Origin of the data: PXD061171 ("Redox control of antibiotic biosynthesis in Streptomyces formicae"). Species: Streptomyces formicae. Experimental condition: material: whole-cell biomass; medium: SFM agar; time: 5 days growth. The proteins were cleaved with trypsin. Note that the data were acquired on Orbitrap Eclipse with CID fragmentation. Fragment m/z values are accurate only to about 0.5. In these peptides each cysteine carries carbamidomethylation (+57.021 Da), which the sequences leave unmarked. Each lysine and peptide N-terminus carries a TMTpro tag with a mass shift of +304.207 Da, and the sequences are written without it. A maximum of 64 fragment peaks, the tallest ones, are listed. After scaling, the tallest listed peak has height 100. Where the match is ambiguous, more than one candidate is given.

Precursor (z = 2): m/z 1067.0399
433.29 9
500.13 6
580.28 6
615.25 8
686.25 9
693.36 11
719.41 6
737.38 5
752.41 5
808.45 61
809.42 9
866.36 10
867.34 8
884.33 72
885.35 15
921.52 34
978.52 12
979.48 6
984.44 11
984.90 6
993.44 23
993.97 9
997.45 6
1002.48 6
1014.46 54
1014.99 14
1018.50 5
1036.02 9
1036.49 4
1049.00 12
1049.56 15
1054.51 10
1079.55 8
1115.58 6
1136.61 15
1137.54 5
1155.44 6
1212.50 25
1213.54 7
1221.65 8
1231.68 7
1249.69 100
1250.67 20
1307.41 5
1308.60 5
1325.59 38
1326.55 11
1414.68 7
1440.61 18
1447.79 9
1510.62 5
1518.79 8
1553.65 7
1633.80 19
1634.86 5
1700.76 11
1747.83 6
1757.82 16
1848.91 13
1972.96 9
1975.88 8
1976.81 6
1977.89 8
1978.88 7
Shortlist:
1) QFLDIGTGLPTADNTHE: 0.99
Modified residues: only the fixed ones; Precursor error: -2.7 ppm; Explained intensity: 72%; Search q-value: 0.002; From protein: S-adenosyl methyltransferase (KY5_6583c, A0A291QIR1); Protein positions: 93-109; Species: Streptomyces formicae; Observed mass: 2132.065 Da; Specificity: one end was not made by the enzyme; Order not fixed by the main ion series: P10-T11
Ion assignments: b1 at 433.29, y4 at 500.13, b2 at 580.28, y5 at 615.25, y6 at 686.25, b3 at 693.36, b4 at 808.45, b4 13C at 809.42, y8-H2O at 866.36, y8 at 884.33, y8 13C at 885.35, b5 at 921.52, b6 at 978.52, b16++ at 993.44, y9 at 997.45, y10-H2O at 1036.49, y10 at 1054.51, b7 at 1079.55, b8 at 1136.61, y11 at 1155.44, y12 at 1212.50, y12 13C at 1213.54, a9 at 1221.65, b9-H2O at 1231.68, b9 at 1249.69, b9 13C at 1250.67, y13-NH3 at 1308.60, y13 at 1325.59, y13 13C at 1326.55, y14 at 1440.61, b11 at 1447.79, b12 at 1518.79, y15 at 1553.65, b13 at 1633.80, b13 13C at 1634.86, y16 at 1700.76, b14 at 1747.83, b15 at 1848.91